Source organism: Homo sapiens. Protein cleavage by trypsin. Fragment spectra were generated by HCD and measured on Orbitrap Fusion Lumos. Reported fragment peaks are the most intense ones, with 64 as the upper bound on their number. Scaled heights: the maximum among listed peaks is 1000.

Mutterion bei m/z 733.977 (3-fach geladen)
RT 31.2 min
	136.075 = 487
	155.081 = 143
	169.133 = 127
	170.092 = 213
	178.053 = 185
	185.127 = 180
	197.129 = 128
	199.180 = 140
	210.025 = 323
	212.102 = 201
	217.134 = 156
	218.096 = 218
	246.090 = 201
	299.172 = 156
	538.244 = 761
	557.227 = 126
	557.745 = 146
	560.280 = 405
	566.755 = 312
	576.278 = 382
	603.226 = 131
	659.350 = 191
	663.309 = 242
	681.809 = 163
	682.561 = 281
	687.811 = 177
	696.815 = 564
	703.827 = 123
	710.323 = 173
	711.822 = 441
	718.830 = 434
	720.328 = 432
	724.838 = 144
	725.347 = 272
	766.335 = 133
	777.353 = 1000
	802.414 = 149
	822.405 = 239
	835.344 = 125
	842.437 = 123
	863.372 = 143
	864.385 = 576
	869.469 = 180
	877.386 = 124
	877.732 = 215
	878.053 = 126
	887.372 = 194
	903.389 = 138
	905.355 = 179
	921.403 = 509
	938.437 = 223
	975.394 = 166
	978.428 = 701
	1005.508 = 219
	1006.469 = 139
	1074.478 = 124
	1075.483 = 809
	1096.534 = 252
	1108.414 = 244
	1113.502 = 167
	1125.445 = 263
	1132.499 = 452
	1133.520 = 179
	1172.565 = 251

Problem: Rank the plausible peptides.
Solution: NMGGPYGGGNYGPGGSGGSGGYGGR[Label:13C(6)15N(4)]
Reliability: confident, 99%

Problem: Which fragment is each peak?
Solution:
* 136.08 = immonium Y
* 155.08 = internal GP
* 185.13 = y1
* 212.10 = internal GGP
* 218.10 = a2
* 246.09 = b2
* 299.17 = y3
* 538.24 = y13(2+)
* 557.75 = y14-18(2+)
* 566.76 = y14(2+)
* 576.28 = y6
* 603.23 = b6-17
* 663.31 = y7
* 720.33 = y8
* 777.35 = y9
* 863.37 = y20-18(2+)
* 864.39 = y10
* 903.39 = y11-18
* 905.36 = b10
* 921.40 = y11
* 978.43 = y12
* 1075.48 = y13
* 1108.41 = b12-17
* 1125.45 = b12
* 1132.50 = y14

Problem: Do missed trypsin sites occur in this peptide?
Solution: None.

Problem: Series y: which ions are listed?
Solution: y1, y3, y6, y7, y8, y9, y10, y11, y12, y13 and y14.